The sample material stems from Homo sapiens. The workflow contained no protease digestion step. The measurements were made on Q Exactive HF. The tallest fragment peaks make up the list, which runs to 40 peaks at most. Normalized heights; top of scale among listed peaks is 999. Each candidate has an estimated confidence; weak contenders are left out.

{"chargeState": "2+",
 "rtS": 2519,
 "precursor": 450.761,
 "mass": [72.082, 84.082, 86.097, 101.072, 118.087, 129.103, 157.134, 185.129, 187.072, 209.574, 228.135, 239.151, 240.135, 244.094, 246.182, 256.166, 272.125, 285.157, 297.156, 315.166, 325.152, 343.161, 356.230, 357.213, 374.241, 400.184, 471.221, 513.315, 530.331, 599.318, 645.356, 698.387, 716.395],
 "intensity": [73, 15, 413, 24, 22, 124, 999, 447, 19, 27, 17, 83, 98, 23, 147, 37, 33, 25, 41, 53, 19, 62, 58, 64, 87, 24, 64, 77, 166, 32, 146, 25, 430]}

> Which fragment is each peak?
y1+ 118.087; y2+ 246.182; y3+ 374.241; y5+ 530.331; y6+ 645.356; y7+ 716.395; b2+ 185.129; b3+ 256.166; y3-H2O+ 356.230; y3-NH3+ 357.213; y7-H2O+ 698.387; a2+ 157.134; internal AD 187.072; internal VQ 228.135; internal ADG 244.094; internal DGV 272.125; internal GVQ 285.157; internal ADGV 343.161; internal DGVQ 400.184; Imm-V 72.082; Imm-K-NH3 84.082; Imm-L/I 86.097; Imm-Q 101.072

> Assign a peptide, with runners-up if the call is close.
ALADGVQKV
Certainty: 0.99
Other candidates: none

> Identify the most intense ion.
m/z 157.134 corresponds to a2+, i.e. the first 2 residues (AL), charge 1+, minus CO.